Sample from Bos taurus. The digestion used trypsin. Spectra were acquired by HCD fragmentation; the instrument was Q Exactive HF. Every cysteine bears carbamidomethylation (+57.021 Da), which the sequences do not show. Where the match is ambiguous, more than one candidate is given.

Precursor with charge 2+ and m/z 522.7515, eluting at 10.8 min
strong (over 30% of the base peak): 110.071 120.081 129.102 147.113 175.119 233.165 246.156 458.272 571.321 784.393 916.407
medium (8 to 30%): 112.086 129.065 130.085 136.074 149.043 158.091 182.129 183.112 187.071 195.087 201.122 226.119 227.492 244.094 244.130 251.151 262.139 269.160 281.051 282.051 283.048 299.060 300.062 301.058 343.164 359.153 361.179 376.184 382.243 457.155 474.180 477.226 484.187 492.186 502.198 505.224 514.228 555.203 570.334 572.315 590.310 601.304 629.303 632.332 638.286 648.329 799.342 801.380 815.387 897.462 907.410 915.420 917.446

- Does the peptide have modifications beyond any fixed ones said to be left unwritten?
  Yes. Mods: deamidation on N7.

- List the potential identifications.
  KDDDPLN(deam)AR
Estimated probability: 99%

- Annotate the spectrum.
  m/z 112.086: R-NH3 immonium
m/z 158.091: y1-NH3
m/z 175.119: y1
m/z 226.119: b2-H2O
m/z 244.130: b2
m/z 246.156: y2
m/z 359.153: b3
m/z 361.179: y3
m/z 457.155: b4-NH3
m/z 474.180: b4
m/z 571.321: y5
m/z 799.342: b7
m/z 801.380: y7
m/z 916.407: y8